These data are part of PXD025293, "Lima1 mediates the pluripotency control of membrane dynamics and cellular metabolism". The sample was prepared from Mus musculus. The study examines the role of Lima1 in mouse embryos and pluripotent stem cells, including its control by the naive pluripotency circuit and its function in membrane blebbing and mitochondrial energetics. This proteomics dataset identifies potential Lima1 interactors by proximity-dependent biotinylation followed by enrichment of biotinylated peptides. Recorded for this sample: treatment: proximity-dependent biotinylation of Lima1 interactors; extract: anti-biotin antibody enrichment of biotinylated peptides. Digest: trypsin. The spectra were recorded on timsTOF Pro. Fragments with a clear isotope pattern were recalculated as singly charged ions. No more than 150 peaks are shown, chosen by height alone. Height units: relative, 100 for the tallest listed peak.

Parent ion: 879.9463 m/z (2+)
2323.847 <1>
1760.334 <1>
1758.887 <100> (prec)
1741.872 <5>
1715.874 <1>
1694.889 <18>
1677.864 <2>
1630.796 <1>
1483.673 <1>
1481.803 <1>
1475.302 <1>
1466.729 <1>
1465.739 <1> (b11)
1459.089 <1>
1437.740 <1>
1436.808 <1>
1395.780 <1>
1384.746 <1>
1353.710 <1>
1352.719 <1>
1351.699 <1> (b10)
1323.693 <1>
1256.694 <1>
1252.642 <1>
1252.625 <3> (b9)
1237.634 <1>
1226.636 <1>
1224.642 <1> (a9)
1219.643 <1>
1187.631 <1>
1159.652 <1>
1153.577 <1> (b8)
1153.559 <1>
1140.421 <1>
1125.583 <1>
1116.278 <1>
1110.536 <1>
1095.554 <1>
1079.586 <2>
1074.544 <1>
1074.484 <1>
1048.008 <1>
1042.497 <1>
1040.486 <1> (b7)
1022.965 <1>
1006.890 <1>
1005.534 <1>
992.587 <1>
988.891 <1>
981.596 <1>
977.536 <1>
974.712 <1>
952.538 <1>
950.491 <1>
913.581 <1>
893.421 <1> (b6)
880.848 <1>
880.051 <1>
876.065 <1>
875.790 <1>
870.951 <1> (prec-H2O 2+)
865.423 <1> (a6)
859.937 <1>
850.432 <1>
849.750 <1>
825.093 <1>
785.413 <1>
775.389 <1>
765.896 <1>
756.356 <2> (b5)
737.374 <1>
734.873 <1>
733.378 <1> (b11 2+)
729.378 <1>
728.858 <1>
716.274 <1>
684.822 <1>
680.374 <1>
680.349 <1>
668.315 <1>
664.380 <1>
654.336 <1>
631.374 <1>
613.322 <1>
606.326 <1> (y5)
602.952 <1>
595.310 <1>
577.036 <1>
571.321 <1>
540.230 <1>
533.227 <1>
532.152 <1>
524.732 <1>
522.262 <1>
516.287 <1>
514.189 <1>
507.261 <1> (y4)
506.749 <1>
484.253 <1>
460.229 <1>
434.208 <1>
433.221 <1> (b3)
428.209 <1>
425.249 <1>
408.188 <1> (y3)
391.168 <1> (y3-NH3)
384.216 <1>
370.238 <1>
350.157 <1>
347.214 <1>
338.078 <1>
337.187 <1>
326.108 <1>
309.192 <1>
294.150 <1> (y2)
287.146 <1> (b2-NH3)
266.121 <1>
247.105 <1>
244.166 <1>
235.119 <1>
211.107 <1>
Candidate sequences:
1. FREWHHFLVVNM[+15.9949]K - 90%
Mods: oxidation on M12
Elemental formula: C83H119N23O18S
Calculated monoisotopic mass: 1757.8824 Da
Precursor mass error: -2.5 ppm
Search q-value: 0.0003
From protein: Phosphatidylethanolamine-binding protein 1 (Pebp1, P70296)
Residues: 81-93
Neutral mass: 1757.878 Da
Order taken from the database: F1-E3, W4-H5, M12-K13